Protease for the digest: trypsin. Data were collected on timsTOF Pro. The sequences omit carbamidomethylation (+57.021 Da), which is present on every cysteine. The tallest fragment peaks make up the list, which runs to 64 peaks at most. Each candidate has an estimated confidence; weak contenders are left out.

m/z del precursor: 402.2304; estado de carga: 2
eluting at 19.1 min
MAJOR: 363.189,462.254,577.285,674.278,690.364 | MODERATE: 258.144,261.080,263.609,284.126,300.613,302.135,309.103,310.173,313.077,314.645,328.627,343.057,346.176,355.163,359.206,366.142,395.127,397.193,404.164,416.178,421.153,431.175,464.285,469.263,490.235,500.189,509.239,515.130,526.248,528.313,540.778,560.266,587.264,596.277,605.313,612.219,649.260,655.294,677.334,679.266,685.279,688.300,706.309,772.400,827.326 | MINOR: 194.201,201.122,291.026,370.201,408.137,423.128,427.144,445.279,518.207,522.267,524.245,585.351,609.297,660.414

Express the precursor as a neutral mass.
With 1.00728 as the proton mass, (m/z − 1.00728) × 2 = 802.446 Da.

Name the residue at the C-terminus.
Lysine, K.

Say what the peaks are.
y3+ 363.189; y4+ 462.254; y5+ 577.285; y6+ 690.364; b5+ 528.313; y2-H2O+ 258.144; y5-NH3+ 560.266; internal DVS-H2O 284.126; internal DVS 302.135

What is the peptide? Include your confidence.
{"LIDVSEK": 0.99}